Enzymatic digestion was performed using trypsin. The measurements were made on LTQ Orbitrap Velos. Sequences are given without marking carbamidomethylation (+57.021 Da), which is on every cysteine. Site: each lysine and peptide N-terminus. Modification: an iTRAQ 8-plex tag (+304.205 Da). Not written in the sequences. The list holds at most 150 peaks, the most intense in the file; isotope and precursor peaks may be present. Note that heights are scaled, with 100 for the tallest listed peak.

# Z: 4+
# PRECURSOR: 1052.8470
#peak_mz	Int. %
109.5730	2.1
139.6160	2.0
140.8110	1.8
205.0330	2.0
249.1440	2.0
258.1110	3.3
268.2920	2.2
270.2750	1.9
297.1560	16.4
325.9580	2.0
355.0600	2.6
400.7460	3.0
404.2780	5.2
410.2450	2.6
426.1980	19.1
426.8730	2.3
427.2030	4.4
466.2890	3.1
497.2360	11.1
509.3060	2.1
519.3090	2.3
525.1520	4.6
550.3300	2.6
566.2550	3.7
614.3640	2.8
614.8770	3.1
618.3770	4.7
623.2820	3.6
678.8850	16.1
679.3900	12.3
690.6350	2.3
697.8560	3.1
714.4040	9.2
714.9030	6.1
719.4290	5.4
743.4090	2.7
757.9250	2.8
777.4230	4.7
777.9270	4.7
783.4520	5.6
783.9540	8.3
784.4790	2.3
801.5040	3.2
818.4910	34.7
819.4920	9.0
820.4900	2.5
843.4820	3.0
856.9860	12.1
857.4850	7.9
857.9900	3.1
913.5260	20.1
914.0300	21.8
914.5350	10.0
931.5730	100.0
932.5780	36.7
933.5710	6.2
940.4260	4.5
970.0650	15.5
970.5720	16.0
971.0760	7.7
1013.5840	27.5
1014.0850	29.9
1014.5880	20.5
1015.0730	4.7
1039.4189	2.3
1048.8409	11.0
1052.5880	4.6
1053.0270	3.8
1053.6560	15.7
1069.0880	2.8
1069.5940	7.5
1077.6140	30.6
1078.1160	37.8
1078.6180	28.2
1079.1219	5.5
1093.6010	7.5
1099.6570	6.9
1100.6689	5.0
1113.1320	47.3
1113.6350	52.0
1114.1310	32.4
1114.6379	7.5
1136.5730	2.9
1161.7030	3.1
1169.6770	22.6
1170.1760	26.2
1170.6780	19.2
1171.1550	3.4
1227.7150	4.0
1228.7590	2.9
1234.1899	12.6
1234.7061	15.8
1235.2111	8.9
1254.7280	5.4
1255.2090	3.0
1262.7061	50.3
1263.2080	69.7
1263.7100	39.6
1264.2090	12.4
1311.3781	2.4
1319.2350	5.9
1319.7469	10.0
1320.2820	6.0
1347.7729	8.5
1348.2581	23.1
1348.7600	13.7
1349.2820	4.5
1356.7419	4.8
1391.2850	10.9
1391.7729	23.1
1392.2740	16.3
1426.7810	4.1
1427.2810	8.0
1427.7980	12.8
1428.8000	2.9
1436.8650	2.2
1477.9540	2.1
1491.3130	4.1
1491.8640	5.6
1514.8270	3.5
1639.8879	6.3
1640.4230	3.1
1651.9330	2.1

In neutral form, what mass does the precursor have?
From (m/z − 1.00728) × 4 we get 4207.359 Da.

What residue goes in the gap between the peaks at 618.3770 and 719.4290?
Between the peaks lies a gap of 101.0520, matching threonine (T), for which the residue mass is 101.0477.

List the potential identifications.
VDVTVLPAQEASGLGELAQSLIFPAALFAGLFFLSRR
Conf.: 99%

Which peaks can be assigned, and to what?
y14^2+ at 783.4520; y15^2+ at 856.9860; y16^2+ at 913.5260; y17^2+ at 970.0650; y18^2+ at 1013.5840; y19^2+ at 1077.6140; y20^2+ at 1113.1320; y21^2+ at 1169.6770; y22^2+ at 1234.1899; y23^2+ at 1262.7061; y24^2+ at 1319.2350; y25^2+ at 1347.7729; y26^2+ at 1391.2850; y27^2+ at 1426.7810; y28^2+ at 1491.3130; b1 at 404.2780; b2 at 519.3090; b3 at 618.3770; b4 at 719.4290; b5 at 818.4910; b6 at 931.5730; b8 at 1099.6570; b9 at 1227.7150; b10 at 1356.7419; b12 at 1514.8270; y19-NH3^2+ at 1069.0880; internal-PAQ at 297.1560; internal-PAQE at 426.1980; internal-PAQEA at 497.2360; internal-PAQE iso1 at 427.2030; y14^2+ iso1 at 783.9540; b5 iso1 at 819.4920; b5 iso2 at 820.4900; y15^2+ iso1 at 857.4850; y15^2+ iso2 at 857.9900; y16^2+ iso1 at 914.0300; y16^2+ iso2 at 914.5350; b6 iso1 at 932.5780; y17^2+ iso1 at 970.5720; y17^2+ iso2 at 971.0760; y18^2+ iso1 at 1014.0850; y18^2+ iso2 at 1014.5880; y19^2+ iso1 at 1078.1160; y19^2+ iso2 at 1078.6180; y19^2+ iso3 at 1079.1219; b8 iso1 at 1100.6689; y20^2+ iso1 at 1113.6350; y20^2+ iso2 at 1114.1310; y20^2+ iso3 at 1114.6379; y21^2+ iso1 at 1170.1760; y21^2+ iso2 at 1170.6780; y23^2+ iso1 at 1263.2080; y23^2+ iso2 at 1263.7100; y23^2+ iso3 at 1264.2090; y24^2+ iso1 at 1319.7469; y27^2+ iso1 at 1427.2810

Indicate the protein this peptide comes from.
AAA+ ATPase domain-containing protein (PHATRDRAFT_17504, B7FPI1), residues 123 to 159.

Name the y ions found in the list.
y14, y15, y16, y17, y18, y19, y20, y21, y22, y23, y24, y25, y26, y27 and y28.

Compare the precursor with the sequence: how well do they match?
The computed m/z is 1052.8411; the error is therefore +5.6 ppm.